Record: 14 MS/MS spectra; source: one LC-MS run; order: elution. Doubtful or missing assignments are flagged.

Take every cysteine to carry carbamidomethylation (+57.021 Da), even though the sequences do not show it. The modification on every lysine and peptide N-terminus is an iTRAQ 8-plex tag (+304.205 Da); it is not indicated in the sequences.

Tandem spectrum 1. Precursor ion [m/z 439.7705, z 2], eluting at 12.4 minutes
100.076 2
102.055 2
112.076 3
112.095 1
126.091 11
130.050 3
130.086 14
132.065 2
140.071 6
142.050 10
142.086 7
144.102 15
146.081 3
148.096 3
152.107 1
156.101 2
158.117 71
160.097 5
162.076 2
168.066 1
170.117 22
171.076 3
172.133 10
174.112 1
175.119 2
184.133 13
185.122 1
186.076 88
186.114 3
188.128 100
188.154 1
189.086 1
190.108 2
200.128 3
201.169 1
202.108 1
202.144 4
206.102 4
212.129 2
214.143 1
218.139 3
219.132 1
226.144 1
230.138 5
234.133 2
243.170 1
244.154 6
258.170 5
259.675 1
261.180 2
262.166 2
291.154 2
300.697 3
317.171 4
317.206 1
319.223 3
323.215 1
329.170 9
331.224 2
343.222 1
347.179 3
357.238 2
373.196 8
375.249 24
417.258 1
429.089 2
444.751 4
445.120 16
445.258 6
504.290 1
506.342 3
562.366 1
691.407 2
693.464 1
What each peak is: no ion series assigned
Best candidate: unknown
Measured neutral mass: 877.526 Da

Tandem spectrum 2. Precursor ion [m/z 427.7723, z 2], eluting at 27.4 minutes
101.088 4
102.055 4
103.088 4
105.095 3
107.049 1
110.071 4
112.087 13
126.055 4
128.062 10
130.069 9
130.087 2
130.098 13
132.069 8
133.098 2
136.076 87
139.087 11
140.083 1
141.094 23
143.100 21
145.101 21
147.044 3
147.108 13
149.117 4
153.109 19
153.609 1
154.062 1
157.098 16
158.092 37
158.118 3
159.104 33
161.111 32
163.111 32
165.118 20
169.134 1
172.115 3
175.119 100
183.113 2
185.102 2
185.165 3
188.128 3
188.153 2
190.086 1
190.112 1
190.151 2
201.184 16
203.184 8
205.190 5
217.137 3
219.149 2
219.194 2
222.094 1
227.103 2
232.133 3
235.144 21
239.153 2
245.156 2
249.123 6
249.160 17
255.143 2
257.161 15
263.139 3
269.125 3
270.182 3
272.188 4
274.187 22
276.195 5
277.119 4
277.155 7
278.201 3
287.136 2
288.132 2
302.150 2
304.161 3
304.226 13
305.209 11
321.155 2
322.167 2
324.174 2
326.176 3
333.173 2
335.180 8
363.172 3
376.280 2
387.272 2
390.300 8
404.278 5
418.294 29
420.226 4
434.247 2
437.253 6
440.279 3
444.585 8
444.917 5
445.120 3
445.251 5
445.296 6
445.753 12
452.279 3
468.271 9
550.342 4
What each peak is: no ion series assigned
Best candidate: unidentified
Measured neutral mass: 853.530 Da

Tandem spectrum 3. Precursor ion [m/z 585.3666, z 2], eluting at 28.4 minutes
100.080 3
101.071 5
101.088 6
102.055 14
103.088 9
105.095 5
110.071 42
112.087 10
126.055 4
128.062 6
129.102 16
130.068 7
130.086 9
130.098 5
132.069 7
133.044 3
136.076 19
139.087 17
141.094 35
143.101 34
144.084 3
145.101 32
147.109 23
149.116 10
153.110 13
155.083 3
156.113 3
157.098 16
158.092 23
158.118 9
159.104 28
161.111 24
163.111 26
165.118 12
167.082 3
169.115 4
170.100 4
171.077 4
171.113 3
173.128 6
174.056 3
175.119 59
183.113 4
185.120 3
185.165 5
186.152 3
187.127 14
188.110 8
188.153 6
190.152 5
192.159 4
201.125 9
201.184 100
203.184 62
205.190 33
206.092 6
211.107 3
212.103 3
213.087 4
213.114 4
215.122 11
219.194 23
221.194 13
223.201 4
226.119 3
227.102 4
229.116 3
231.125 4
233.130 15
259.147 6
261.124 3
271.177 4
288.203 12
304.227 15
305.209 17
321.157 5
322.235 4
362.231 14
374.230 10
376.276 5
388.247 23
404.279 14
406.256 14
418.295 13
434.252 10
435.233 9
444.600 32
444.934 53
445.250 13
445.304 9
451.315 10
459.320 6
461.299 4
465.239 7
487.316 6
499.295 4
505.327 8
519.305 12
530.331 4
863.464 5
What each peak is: no ion series assigned
Best candidate: not identified
Measured neutral mass: 1168.719 Da

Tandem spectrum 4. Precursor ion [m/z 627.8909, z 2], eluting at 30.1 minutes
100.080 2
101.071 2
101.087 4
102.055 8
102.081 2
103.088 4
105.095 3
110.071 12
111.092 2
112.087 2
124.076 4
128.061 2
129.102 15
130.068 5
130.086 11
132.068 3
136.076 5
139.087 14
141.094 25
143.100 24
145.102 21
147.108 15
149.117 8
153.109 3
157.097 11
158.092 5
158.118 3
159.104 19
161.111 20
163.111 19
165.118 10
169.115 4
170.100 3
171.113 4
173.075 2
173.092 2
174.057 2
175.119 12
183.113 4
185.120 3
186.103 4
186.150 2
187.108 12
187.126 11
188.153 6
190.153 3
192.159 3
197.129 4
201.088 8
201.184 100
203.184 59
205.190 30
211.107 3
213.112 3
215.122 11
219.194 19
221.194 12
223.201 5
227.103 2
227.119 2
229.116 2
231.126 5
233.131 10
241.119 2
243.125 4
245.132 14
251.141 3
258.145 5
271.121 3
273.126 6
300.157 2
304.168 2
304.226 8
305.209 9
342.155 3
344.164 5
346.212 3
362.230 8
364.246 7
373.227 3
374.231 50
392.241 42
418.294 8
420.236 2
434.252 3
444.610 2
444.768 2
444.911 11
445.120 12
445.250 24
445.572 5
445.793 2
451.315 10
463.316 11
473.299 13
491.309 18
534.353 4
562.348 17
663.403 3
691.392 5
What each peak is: no ion series assigned
Best candidate: no reliable match
Measured neutral mass: 1253.767 Da

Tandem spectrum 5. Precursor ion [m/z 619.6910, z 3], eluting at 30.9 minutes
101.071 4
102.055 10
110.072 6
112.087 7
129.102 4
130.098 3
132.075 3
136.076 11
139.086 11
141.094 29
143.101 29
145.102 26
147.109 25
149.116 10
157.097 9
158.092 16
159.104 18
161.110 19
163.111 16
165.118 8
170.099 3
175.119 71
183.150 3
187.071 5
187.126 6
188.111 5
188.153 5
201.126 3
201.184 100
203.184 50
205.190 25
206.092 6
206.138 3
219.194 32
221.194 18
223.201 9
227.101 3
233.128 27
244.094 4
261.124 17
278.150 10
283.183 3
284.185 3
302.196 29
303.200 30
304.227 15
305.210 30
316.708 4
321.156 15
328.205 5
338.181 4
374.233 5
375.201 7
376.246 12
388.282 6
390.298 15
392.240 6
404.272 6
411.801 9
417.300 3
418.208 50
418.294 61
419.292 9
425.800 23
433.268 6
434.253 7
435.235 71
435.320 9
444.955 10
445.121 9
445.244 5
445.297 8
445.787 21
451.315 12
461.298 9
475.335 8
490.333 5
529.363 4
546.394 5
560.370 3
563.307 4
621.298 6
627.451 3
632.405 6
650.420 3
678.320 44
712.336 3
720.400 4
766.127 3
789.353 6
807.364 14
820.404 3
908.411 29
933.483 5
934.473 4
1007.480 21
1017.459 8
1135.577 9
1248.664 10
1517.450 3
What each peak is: {"102.055": "imm E", "112.087": "imm R-NH3", "136.076": "imm Y", "158.092": "y1-NH3", "175.119": "y1", "244.094": "internal-EGG", "305.210": "tag ion", "321.156": "y2-NH3", "338.181": "y2", "390.298": "a1", "418.208": "y3-NH3", "418.294": "b1", "419.292": "b1 13C", "425.800": "b2^2+", "435.235": "y3", "475.335": "b3^2+", "621.298": "y5", "678.320": "y6", "789.353": "y7-H2O", "807.364": "y7", "908.411": "y8", "1007.480": "y9"}
Best candidate: LKVTEGGEPYR
Confidence in the match: 0.98
Next best: none close
Formula: C69[13C]14H137N21[15N]2O24
Calculated monoisotopic mass: 1856.0617 Da
Mass error: -5.7 ppm
Cleavages seen: 9 of 10
Measured neutral mass: 1856.051 Da
Residues the ladder does not order: G7-E8

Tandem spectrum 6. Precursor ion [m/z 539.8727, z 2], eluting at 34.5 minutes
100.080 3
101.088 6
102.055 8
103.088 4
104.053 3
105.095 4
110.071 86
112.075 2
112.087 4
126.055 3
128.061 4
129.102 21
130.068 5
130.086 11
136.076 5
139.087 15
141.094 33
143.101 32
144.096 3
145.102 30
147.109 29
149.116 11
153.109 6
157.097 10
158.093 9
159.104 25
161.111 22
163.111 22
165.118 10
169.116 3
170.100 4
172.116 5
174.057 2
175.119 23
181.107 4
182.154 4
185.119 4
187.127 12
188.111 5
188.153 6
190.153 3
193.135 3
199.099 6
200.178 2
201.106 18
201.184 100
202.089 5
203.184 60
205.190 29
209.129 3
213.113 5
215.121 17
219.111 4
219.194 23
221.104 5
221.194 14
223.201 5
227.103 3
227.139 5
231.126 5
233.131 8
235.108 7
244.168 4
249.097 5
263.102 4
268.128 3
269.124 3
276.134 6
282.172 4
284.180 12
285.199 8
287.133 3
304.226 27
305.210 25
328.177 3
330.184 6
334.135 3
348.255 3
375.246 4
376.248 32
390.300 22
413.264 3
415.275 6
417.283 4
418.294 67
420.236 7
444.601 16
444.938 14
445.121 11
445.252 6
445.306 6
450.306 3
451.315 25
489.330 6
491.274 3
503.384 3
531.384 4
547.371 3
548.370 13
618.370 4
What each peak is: no ion series assigned
Best candidate: no confident match
Measured neutral mass: 1077.731 Da

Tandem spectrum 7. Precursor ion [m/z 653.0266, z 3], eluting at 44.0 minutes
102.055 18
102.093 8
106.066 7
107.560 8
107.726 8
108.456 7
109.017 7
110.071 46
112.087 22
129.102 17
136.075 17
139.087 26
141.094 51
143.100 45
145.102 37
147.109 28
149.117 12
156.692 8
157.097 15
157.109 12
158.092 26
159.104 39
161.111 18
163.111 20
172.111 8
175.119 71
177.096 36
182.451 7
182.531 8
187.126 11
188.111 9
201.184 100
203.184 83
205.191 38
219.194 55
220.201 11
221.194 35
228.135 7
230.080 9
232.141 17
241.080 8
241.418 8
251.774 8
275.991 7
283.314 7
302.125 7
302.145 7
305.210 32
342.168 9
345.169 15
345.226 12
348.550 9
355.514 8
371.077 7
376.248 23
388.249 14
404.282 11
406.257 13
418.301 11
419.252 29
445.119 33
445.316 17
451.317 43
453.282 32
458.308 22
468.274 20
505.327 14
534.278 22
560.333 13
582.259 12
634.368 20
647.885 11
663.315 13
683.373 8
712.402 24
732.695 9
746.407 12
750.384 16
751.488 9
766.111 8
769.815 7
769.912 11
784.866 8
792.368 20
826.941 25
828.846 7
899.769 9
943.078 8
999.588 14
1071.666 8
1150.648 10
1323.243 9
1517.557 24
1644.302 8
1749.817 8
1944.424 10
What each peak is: {"102.055": "imm E", "112.087": "imm R-NH3", "157.109": "y1-H2O", "158.092": "y1-NH3", "175.119": "y1", "232.141": "y2", "302.145": "y3-NH3", "305.210": "tag ion", "406.257": "b1", "647.885": "b6^2+", "792.368": "y8"}
Best candidate: TKETPEGTVSSGR
Confidence in the match: 0.80
Next best: something unlisted 0.20
Measured neutral mass: 1956.058 Da

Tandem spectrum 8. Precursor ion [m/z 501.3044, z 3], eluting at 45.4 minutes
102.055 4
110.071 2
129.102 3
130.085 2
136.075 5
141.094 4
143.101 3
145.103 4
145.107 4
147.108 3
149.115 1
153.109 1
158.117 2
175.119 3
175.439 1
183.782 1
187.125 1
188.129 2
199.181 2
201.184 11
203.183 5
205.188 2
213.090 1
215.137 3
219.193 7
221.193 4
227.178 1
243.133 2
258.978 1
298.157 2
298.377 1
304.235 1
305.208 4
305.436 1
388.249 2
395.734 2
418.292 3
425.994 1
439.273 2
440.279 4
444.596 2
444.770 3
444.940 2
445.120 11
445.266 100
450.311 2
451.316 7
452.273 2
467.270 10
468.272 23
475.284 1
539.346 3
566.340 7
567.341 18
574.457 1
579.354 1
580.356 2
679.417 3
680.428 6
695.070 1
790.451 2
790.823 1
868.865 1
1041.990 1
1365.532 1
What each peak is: no ion series assigned
Best candidate: unassigned
Measured neutral mass: 1500.891 Da

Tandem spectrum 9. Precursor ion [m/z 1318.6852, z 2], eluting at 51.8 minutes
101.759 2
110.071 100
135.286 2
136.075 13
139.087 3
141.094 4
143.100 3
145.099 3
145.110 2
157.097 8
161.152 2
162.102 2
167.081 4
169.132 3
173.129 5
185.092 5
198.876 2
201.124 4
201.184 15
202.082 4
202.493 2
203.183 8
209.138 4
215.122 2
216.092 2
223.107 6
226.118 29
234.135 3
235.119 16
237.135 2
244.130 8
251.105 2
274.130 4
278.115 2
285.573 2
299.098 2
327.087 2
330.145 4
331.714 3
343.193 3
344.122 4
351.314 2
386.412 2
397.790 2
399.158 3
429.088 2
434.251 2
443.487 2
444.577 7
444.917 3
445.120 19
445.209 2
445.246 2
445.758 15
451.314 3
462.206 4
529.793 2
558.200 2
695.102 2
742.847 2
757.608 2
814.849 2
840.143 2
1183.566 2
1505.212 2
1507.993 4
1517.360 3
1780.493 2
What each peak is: no ion series assigned
Best candidate: no reliable match
Measured neutral mass: 2635.356 Da

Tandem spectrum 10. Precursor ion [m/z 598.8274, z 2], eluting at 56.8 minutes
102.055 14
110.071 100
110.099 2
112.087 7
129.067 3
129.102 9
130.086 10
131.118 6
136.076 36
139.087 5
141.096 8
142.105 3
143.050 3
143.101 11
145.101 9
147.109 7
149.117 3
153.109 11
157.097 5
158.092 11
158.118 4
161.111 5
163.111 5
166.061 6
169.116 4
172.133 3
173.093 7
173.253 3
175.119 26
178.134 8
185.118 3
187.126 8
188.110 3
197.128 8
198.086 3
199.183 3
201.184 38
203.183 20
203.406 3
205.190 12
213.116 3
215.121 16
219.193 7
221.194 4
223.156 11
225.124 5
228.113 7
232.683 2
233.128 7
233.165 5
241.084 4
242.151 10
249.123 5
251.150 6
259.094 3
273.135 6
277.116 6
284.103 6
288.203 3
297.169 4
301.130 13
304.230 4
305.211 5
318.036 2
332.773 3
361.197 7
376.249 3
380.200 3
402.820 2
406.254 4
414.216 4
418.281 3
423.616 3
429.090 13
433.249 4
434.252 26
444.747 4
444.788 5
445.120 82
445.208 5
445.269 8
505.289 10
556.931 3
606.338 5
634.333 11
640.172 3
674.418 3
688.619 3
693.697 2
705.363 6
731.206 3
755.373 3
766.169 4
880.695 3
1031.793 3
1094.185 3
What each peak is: no ion series assigned
Best candidate: no peptide assigned
Measured neutral mass: 1195.640 Da

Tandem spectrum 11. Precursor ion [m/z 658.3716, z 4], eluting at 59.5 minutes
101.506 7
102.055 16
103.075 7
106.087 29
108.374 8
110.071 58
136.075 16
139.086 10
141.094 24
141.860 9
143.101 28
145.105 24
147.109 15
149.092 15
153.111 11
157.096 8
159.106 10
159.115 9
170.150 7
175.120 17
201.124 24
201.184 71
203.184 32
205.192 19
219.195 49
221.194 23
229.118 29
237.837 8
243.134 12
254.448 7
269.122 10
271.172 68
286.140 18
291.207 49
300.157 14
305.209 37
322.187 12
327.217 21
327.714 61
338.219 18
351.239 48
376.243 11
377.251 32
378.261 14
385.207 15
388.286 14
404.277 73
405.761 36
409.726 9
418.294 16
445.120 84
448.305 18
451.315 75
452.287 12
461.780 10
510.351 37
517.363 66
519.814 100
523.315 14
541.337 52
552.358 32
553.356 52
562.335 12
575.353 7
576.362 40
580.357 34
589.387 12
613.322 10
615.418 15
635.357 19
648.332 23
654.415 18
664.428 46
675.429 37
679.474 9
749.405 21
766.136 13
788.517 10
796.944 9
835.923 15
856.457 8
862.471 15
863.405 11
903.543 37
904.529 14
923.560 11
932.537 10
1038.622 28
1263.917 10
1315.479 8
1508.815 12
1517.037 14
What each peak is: no ion series assigned
Best candidate: not identified
Measured neutral mass: 2629.457 Da

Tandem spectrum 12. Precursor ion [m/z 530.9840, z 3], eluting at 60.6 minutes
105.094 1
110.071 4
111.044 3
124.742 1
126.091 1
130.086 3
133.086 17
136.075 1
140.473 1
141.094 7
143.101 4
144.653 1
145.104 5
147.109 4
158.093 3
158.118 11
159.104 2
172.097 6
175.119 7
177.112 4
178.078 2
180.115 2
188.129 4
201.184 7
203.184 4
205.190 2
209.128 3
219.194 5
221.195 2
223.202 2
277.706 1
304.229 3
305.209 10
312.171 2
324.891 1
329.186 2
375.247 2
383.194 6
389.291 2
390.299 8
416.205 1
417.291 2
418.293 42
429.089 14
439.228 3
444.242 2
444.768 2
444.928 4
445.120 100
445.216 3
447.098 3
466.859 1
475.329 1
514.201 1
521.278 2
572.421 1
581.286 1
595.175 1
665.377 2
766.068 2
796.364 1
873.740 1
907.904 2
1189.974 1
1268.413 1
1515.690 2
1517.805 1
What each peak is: no ion series assigned
Best candidate: unidentified
Measured neutral mass: 1589.930 Da

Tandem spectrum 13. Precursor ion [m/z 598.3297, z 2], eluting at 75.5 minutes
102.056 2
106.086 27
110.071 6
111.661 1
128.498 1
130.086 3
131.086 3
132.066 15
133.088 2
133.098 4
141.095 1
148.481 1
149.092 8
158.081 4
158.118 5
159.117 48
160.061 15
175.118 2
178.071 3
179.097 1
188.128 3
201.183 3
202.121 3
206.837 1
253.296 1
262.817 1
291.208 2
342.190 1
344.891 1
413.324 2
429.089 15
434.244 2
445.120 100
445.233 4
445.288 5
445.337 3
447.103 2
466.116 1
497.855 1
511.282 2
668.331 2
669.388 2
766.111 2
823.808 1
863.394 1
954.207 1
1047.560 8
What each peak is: no ion series assigned
Best candidate: no confident match
Measured neutral mass: 1194.645 Da

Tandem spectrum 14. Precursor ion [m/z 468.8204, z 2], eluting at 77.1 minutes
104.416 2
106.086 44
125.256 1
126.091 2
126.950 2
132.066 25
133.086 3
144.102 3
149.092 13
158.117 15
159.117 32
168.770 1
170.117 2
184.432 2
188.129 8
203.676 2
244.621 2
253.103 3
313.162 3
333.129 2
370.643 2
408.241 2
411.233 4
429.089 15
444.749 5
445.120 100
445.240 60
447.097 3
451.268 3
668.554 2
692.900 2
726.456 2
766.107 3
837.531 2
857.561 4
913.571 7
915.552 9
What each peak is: no ion series assigned
Best candidate: not identified
Measured neutral mass: 935.626 Da

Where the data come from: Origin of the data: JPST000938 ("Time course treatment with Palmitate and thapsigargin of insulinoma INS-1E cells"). Sample species: Rattus rattus. Conditions of this sample: material: INS-1E insulinoma cells; strain: INS-1E. enzyme=trypsin. Mass spectrometer: LTQ Orbitrap Velos. Fragmentation method: HCD.